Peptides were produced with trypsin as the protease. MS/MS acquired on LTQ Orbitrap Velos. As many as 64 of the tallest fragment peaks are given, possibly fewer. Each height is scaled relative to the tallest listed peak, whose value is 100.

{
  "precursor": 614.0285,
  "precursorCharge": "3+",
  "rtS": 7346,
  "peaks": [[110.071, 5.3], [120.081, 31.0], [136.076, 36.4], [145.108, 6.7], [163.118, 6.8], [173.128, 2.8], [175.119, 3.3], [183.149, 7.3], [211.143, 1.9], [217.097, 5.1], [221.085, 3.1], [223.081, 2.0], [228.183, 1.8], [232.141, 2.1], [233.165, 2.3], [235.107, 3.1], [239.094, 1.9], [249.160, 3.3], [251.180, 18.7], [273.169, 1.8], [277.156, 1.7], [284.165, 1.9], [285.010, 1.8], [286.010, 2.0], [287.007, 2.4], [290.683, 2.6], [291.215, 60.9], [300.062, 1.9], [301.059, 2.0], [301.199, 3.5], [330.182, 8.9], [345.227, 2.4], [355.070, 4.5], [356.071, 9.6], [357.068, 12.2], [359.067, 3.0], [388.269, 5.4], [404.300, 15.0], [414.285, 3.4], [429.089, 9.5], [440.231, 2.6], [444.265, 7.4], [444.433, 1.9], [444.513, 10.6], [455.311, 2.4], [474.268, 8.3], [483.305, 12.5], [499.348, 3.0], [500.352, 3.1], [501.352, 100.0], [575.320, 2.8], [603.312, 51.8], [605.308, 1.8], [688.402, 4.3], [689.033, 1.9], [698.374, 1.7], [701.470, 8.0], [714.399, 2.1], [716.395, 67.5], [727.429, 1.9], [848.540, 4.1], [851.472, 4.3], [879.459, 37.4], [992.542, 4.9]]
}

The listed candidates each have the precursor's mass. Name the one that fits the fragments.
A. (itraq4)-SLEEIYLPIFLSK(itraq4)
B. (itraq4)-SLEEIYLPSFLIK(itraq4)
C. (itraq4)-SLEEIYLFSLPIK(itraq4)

Which one? C, (itraq4)-SLEEIYLFSLPIK(itraq4).

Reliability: confident
What each peak is: immonium F at 120.08; immonium Y at 136.08; tag ion at 145.11; int(LP-28) at 183.15; int(LP) at 211.14; int(FS-18) at 217.10; b1 at 232.14; int(FS) at 235.11; int(IY-28) at 249.16; y3^2+ at 251.18; int(IY) at 277.16; y1 at 291.22; b2 at 345.23; y2 at 404.30; b3 at 474.27; y3 at 501.35; a4 at 575.32; b4 at 603.31; a5 at 688.40; y5 at 701.47; b5 at 716.40; y6 at 848.54; b6 at 879.46; b7 at 992.54